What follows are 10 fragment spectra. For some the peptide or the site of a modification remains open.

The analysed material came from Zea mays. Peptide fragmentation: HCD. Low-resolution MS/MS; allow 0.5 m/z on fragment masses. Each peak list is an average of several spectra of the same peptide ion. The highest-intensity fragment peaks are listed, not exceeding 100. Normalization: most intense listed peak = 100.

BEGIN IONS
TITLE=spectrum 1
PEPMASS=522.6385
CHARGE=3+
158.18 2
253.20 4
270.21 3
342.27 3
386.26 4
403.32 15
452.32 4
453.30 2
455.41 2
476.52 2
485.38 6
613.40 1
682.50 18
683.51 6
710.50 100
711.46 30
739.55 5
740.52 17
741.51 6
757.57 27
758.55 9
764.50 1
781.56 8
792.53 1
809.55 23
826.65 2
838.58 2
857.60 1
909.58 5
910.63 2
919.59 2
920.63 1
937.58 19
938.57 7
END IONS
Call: LRDVPEVQLLDIR, 90%
Peak annotations: 158.18 -> y1-NH3, 253.20 -> b2-NH3, 386.26 -> y3-NH3, 403.32 -> y3, 682.50 -> a6, 710.50 -> b6, 711.46 -> b6+i, 739.55 -> y6-H2O, 740.52 -> y6-NH3, 741.51 -> y6-NH3+i, 757.57 -> y6, 758.55 -> y6+i, 809.55 -> b7, 937.58 -> b8, 938.57 -> b8+i

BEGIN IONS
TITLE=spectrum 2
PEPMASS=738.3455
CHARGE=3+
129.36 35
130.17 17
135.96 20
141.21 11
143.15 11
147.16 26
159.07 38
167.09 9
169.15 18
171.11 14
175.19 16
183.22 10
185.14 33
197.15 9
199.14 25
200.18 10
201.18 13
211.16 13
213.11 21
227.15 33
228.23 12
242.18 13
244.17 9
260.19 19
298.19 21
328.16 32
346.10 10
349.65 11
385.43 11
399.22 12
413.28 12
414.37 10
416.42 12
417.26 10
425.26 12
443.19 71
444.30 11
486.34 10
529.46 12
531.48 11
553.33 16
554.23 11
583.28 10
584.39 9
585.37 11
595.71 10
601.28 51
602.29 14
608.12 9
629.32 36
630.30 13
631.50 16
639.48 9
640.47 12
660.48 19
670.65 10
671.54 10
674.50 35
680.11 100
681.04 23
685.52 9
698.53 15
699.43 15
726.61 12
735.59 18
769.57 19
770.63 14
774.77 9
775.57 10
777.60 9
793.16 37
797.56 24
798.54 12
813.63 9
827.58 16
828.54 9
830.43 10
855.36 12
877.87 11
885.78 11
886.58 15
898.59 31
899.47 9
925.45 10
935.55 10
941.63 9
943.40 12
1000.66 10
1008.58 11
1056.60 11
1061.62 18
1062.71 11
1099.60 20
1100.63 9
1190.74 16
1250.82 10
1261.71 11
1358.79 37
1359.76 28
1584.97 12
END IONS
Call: PDDDWPEPAEYTHMLGVLK, 99%
Peak annotations: 147.16 -> y1, 159.07 -> Imm-W, 185.14 -> a2, 213.11 -> b2, 260.19 -> y2, 328.16 -> b3, 416.42 -> y4, 443.19 -> b4, 444.30 -> b4+i, 529.46 -> y5, 531.48 -> y9^2, 601.28 -> a5, 629.32 -> b5, 630.30 -> b5+i, 631.50 -> y11^2, 660.48 -> y6, 680.11 -> y12^2, 777.60 -> b13^2, 793.16 -> y14^2, 797.56 -> y7, 798.54 -> y7+i, 855.36 -> b7, 898.59 -> y8, 1061.62 -> y9, 1062.71 -> y9+i, 1190.74 -> y10, 1261.71 -> y11, 1358.79 -> y12, 1359.76 -> y12+i, 1584.97 -> y14

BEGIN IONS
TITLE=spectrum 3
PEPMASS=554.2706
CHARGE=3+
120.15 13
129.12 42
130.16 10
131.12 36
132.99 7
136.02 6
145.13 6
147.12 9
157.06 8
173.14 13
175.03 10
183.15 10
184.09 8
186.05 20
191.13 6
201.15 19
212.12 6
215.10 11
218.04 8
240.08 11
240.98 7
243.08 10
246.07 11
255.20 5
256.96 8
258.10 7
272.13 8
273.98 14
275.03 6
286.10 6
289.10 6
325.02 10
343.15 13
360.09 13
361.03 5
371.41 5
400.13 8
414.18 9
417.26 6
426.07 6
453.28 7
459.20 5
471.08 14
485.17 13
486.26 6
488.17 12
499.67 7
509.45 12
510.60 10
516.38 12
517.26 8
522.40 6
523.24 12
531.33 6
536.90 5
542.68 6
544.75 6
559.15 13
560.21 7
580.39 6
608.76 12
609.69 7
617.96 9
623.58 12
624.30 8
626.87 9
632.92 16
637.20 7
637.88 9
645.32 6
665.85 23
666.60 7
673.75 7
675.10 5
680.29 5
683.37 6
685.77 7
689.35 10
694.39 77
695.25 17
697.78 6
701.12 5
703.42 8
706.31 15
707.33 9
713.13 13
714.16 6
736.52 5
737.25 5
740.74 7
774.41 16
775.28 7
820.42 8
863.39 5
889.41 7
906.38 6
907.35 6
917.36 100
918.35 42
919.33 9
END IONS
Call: LC[+57.0215]GGGGGGKPNFAQAGGR, 99%
Peak annotations: 157.06 -> y1-H2O, 175.03 -> y1, 246.07 -> a2, 273.98 -> b2, 289.10 -> y3, 360.09 -> y4, 459.20 -> y9^2, 488.17 -> y5, 523.24 -> y10^2, 559.15 -> b7 or y6, 580.39 -> y12^2, 608.76 -> y13^2, 637.20 -> y14^2, 665.85 -> y15^2, 694.39 -> y16^2, 706.31 -> y7, 707.33 -> y7+i, 774.41 -> y17^2, 820.42 -> y8, 917.36 -> y9, 918.35 -> y9+i

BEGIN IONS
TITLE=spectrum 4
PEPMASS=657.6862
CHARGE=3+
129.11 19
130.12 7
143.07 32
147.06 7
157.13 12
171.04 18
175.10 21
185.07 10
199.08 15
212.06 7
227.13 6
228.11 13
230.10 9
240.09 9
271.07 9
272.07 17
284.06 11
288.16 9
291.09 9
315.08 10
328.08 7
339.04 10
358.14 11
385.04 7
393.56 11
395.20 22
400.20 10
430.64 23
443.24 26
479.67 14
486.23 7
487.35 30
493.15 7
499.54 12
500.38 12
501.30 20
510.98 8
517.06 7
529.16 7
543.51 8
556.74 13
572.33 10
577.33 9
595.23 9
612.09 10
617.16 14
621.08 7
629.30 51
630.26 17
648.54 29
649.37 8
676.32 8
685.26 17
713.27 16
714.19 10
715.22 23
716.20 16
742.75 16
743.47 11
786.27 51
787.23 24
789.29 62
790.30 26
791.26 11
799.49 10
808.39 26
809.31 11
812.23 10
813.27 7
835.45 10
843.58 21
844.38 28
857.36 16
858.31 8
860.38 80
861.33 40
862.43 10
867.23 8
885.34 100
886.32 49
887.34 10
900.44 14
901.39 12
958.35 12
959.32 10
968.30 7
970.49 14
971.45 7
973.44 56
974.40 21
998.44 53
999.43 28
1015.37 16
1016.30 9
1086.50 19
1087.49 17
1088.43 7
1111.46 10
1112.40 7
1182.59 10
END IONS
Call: LRSENDAVILAC[+57.0215]GATKPR, 99%
Peak annotations: 175.10 -> y1, 272.07 -> y2, 315.08 -> y6^2, 358.14 -> b6^2, 393.56 -> b7^2, 400.20 -> y3, 430.64 -> y8^2, 443.24 -> b8^2, 486.23 -> b4, 487.35 -> y9^2, 501.30 -> y4, 556.74 -> b10^2, 572.33 -> y5, 629.30 -> y6, 630.26 -> y6+i, 715.22 -> b6, 743.47 -> y14^2, 786.27 -> b7, 787.23 -> b7+i, 789.29 -> y7, 790.30 -> y7+i, 857.36 -> a8, 860.38 -> y8, 861.33 -> y8+i, 885.34 -> b8, 886.32 -> b8+i, 973.44 -> y9, 974.40 -> y9+i, 998.44 -> b9, 999.43 -> b9+i, 1086.50 -> y10, 1111.46 -> b10, 1112.40 -> b10+i, 1182.59 -> b11

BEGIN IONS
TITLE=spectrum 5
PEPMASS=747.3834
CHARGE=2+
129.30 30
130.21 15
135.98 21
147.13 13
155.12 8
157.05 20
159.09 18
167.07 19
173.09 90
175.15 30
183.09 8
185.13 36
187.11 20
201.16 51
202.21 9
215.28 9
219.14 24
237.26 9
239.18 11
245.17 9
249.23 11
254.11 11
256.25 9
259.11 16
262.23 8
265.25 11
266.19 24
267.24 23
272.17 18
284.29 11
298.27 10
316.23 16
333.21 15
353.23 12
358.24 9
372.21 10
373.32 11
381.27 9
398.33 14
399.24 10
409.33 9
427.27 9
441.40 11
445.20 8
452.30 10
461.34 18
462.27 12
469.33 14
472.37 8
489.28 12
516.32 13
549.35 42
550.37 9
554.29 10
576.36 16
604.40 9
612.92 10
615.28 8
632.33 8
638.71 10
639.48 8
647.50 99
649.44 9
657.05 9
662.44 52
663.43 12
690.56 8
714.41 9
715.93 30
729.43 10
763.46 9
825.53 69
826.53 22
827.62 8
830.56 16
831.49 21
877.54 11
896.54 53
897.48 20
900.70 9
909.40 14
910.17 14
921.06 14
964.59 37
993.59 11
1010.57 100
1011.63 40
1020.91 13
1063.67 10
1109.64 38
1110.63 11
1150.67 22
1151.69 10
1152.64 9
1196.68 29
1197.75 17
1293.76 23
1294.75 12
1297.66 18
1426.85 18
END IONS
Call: LSPSVNAYLSEASR, 99%
Peak annotations: 173.09 -> a2, 175.15 -> y1, 201.16 -> b2, 245.17 -> y2-NH3, 262.23 -> y2, 298.27 -> b3, 316.23 -> y3-NH3, 333.21 -> y3, 462.27 -> y4, 549.35 -> y5, 550.37 -> y5+i, 647.50 -> y12^2, 662.44 -> y6, 663.43 -> y6+i, 825.53 -> y7, 826.53 -> y7+i, 896.54 -> y8, 897.48 -> y8+i, 993.59 -> y9-NH3, 1010.57 -> y9, 1011.63 -> y9+i, 1109.64 -> y10, 1110.63 -> y10+i, 1196.68 -> y11, 1197.75 -> y11+i, 1293.76 -> y12, 1294.75 -> y12+i

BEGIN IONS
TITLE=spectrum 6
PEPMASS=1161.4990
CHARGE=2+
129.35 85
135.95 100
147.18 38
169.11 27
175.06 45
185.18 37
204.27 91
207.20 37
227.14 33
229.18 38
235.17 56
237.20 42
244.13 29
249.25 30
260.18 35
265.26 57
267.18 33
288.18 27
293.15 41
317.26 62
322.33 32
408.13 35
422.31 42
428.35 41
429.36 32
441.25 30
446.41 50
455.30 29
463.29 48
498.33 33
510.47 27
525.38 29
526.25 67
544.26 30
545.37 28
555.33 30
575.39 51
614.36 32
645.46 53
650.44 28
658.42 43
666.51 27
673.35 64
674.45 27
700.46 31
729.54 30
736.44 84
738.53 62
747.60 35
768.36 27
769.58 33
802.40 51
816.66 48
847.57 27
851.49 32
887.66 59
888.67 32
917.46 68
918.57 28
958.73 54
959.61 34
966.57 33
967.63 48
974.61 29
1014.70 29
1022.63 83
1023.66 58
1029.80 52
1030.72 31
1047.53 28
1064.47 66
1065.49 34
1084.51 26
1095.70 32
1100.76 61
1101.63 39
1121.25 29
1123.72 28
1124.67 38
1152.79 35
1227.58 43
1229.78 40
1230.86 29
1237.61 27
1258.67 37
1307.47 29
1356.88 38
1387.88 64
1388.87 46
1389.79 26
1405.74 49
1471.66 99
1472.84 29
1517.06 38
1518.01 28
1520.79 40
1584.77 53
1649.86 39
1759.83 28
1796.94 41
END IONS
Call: MQEHFEDFYEDIYEELGK, 99%
Peak annotations: 147.18 -> y1, 204.27 -> y2, 260.18 -> b2, 317.26 -> y3, 446.41 -> y4, 526.25 -> b4, 575.39 -> y5, 673.35 -> b5, 674.45 -> b5+i, 738.53 -> y6, 802.40 -> b6, 851.49 -> y7, 917.46 -> b7, 918.57 -> b7+i, 966.57 -> y8, 967.63 -> y15^2, 1047.53 -> b8-NH3, 1064.47 -> b8, 1065.49 -> b8+i, 1095.70 -> y9, 1152.79 -> parent-H2O^2, 1227.58 -> b9, 1258.67 -> y10, 1405.74 -> y11, 1471.66 -> b11, 1472.84 -> b11+i, 1520.79 -> y12, 1584.77 -> b12, 1649.86 -> y13, 1796.94 -> y14

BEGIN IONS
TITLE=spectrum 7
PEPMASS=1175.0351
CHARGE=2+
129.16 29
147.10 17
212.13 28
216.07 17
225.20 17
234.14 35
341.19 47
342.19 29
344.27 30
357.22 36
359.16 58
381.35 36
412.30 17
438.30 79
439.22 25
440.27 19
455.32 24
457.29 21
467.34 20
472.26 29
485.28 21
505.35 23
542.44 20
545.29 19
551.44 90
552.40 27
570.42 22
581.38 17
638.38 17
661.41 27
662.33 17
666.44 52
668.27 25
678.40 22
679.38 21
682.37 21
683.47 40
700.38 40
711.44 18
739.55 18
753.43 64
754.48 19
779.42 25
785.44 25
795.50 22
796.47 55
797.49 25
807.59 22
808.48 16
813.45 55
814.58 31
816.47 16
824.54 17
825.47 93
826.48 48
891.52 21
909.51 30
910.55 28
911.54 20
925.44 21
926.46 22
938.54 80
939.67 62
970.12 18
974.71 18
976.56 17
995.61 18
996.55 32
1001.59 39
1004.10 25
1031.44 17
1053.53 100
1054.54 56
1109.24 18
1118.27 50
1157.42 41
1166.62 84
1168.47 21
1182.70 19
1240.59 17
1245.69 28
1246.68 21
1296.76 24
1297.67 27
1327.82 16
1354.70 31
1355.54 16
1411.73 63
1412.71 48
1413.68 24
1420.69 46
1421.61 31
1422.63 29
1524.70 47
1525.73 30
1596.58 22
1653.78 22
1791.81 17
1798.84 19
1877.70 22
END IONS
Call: NPFLSHEIGGEDGAGDSDLGFSK, 99%
Peak annotations: 129.16 -> y1-H2O, 147.10 -> y1, 212.13 -> b2, 234.14 -> y2, 341.19 -> b3-H2O, 359.16 -> b3, 381.35 -> y3, 438.30 -> y4, 439.22 -> y4+i, 455.32 -> b4-NH3, 472.26 -> b4, 542.44 -> b5-NH3, 551.44 -> y5, 552.40 -> y5+i, 666.44 -> y6, 678.40 -> b6-H2O, 753.43 -> y7, 754.48 -> y7+i, 825.47 -> b7, 826.48 -> b7+i, 925.44 -> y9, 938.54 -> b8, 995.61 -> b9, 996.55 -> y10, 1053.53 -> y11, 1054.54 -> y11+i, 1109.24 -> y22-H2O^2, 1118.27 -> y22^2, 1168.47 -> y12, 1296.76 -> b12, 1297.67 -> y13, 1354.70 -> y14, 1355.54 -> y14+i, 1411.73 -> y15, 1412.71 -> y15+i, 1524.70 -> y16, 1525.73 -> y16+i, 1653.78 -> y17, 1798.84 -> b18

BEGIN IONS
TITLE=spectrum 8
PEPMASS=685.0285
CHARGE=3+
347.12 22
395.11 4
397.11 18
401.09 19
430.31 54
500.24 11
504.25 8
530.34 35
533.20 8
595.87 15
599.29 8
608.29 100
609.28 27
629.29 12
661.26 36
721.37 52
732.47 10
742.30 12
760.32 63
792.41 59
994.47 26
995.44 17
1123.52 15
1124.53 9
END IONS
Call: M[+15.9949]ISAIEVVAEMAAIGFGLSK, 90%
Peak annotations: 347.12 -> y3, 401.09 -> b4-H2O, 430.31 -> b8^2, 504.25 -> a5, 530.34 -> b10^2, 533.20 -> y5-H2O, 595.87 -> b11^2, 608.29 -> y6, 609.28 -> y6+i, 661.26 -> b6, 721.37 -> y7, 742.30 -> b7-H2O, 760.32 -> b7, 792.41 -> y8, 994.47 -> y10, 995.44 -> y10+i, 1123.52 -> y11, 1124.53 -> y11+i

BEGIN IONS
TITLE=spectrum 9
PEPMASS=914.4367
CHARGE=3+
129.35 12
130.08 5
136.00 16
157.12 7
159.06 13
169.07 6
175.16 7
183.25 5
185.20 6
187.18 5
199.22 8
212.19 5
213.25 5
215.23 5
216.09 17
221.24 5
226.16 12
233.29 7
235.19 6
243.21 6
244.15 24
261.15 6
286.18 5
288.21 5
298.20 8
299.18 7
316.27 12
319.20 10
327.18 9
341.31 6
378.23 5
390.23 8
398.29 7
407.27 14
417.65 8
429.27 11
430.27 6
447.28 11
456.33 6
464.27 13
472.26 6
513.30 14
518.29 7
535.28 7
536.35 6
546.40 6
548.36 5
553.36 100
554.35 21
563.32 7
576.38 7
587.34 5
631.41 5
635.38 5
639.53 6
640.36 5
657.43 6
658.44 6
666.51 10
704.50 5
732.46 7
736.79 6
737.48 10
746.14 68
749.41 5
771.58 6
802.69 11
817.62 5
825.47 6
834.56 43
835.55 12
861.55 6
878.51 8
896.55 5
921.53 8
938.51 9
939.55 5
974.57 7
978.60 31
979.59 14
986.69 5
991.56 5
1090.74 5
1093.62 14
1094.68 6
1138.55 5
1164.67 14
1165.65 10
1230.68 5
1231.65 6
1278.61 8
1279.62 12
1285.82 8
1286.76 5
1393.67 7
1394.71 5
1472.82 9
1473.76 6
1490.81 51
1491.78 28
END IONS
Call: NEYGVWEIFLPNN[+0.9840]ADGSPAIPHGSR, 80%; or NEYGVWEIFLPN[+0.9840]NADGSPAIPHGSR, 15%
The fragments leave the site open.
Peak annotations for the first candidate: 159.06 -> Imm-W, 175.16 -> y1, 216.09 -> a2, 226.16 -> b2-H2O, 244.15 -> b2, 319.20 -> y3, 390.23 -> b3-NH3, 407.27 -> b3, 447.28 -> b4-NH3, 456.33 -> y4, 464.27 -> b4, 553.36 -> y5, 554.35 -> y5+i, 563.32 -> b5, 666.51 -> y6, 737.48 -> y7, 746.14 -> y15^2, 749.41 -> b6, 802.69 -> y16^2, 834.56 -> y8, 835.55 -> y8+i, 878.51 -> b7, 921.53 -> y9, 974.57 -> b8-NH3, 978.60 -> y10, 979.59 -> y10+i, 991.56 -> b8, 1093.62 -> y11, 1094.68 -> y11+i, 1138.55 -> b9, 1164.67 -> y12, 1165.65 -> y12+i, 1279.62 -> y13, 1393.67 -> y14, 1394.71 -> y14+i, 1472.82 -> y15-H2O, 1490.81 -> y15, 1491.78 -> y15+i

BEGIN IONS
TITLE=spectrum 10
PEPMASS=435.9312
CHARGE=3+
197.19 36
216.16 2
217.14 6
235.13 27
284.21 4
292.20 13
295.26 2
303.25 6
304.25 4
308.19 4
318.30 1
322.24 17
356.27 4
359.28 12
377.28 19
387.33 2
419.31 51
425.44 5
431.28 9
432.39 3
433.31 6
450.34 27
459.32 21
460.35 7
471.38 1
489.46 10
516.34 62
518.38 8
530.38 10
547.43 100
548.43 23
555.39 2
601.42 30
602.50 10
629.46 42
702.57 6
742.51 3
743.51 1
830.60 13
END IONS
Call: QIPHGLLPFRK, 99%
Peak annotations: 303.25 -> y2, 322.24 -> b3-NH3 or y5-NH3^2, 433.31 -> y3-NH3, 450.34 -> y3, 459.32 -> b4-NH3, 460.35 -> b4-NH3+i, 530.38 -> y4-NH3, 547.43 -> y4, 548.43 -> y4+i, 742.51 -> b7-NH3, 743.51 -> b7-NH3+i, 830.60 -> y7